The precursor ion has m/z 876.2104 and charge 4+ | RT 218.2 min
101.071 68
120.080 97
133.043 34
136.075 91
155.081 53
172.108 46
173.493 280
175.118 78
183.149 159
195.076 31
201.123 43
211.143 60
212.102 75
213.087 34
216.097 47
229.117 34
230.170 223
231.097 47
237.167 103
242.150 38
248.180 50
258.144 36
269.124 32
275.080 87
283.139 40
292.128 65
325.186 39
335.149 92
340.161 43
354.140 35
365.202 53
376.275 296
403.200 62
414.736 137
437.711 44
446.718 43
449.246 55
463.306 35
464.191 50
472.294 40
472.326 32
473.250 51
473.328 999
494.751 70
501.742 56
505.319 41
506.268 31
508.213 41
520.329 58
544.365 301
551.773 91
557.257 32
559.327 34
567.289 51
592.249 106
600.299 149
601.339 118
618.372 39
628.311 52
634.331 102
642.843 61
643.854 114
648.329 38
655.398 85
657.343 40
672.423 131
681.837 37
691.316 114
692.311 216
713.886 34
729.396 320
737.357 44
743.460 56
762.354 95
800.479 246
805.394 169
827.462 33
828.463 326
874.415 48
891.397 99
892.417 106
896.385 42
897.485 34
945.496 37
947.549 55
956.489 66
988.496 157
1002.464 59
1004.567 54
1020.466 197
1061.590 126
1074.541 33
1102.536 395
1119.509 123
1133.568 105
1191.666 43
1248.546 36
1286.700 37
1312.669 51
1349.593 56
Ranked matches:
1. (+229.16)-ELEQVC(+57.02)NPIISGLYQGAGGPGAGGFGAQAPK(+229.16) [0.99]
Modifications: a TMT 6/10/11-plex tag on the N-terminus, carbamidomethylation on C6 and a TMT 6/10/11-plex tag on K31
Monoisotopic mass: 3500.8128 Da
Error: -0.1 ppm
Matched intensity: 55%
Bond coverage: 17 of 30
Assigned peaks: 473.328 -> y2, 1102.536 -> b7, 828.463 -> b5, 729.396 -> b4, 544.365 -> y3, 376.275 -> y1, 800.479 -> y6, 230.170 -> tag ion, 183.149 -> internal PI-CO, 988.496 -> b6, 672.423 -> y4, 1061.590 -> y9, 601.339 -> b3, 643.854 -> y12++, 237.167 -> y2++, 120.080 -> imm. F, 136.075 -> imm. Y, 275.080 -> internal C(+57.02)N, 655.398 -> y4-NH3, 212.102 -> internal NP, 101.071 -> imm. Q, 292.128 -> internal YQ, 211.143 -> internal PI, 743.460 -> y5, 947.549 -> y7, 1004.567 -> y8, 155.081 -> internal GP, 1312.669 -> b9, 340.161 -> internal PGAGG, 201.123 -> internal IS, 472.294 -> b2, 283.139 -> internal AGGP, 325.186 -> internal NPI, 1286.700 -> y12, 258.144 -> internal ISG, 133.043 -> imm. C(cam), 1074.541 -> a7, 269.124 -> internal GGPG

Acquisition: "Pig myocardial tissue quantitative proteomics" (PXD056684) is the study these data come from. In terms of species, the sample is from Sus scrofa domesticus. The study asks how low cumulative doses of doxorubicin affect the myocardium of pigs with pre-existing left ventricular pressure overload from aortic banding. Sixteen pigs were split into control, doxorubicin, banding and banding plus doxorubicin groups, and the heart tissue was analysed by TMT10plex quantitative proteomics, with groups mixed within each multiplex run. Experimental condition: strain: Large White; material: myocardial tissue. Protease for the digest: trypsin. Fragmentation: HCD; instrument: Orbitrap Fusion.